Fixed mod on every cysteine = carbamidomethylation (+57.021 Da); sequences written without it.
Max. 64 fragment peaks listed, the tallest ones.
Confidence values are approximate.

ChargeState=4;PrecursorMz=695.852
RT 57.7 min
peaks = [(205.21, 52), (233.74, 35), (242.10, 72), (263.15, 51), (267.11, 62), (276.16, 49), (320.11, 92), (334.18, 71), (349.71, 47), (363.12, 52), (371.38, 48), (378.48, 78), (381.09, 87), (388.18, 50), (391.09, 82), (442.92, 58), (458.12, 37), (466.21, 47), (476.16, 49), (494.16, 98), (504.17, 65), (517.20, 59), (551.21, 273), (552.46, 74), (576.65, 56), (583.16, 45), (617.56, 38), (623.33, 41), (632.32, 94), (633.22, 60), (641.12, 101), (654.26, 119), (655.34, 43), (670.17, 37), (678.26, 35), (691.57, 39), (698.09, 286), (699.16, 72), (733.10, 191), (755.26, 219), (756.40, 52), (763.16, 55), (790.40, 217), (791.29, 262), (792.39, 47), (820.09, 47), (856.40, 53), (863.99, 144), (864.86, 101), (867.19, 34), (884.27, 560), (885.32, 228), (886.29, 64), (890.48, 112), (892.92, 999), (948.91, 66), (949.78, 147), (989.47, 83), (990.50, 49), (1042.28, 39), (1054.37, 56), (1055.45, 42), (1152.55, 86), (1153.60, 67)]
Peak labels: {"y2-H2O": 242.10, "b2": 267.11, "b5++": 276.16, "b6++": 349.71, "b3-H2O": 363.12, "b3": 381.09, "y3": 388.18, "a4": 466.21, "b4-H2O": 476.16, "b4": 494.16, "y4": 517.20, "b5": 551.21, "y10++": 641.12, "y5": 654.26, "y5 13C": 655.34, "y12++": 733.10, "b7": 755.26, "b7 13C": 756.40, "y13++": 790.40, "y6": 791.29, "y6 13C": 792.39, "y14++": 863.99, "b8": 884.27, "b8 13C": 885.32, "y7": 890.48, "y15++": 892.92, "y16++": 948.91, "y8": 989.47, "y8 13C": 990.50, "b10": 1054.37, "b10 13C": 1055.45, "y9": 1152.55, "y9 13C": 1153.60}
What it could be:
- HENIGFGEIGFDALQYVVHHEQLK (firm)
PTMs: none | Calculated mass: 2779.3718 Da | Intensity explained: 69% | Measured neutral mass: 2779.379 Da | Residues the ladder does not order: H1-E2, A13-L14, Q22-K24

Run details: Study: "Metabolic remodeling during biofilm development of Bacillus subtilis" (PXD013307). The biological source of the sample is Bacillus subtilis subsp. subtilis NCIB 3610 = ATCC 6051 = DSM 10. Sample conditions: strain: NCIB 3610; material: pellicle biofilm cells; time: 32 h. Proteolysis was carried out with trypsin. The peptide ions were fragmented by HCD. Low-resolution MS/MS; allow 0.5 m/z on fragment masses.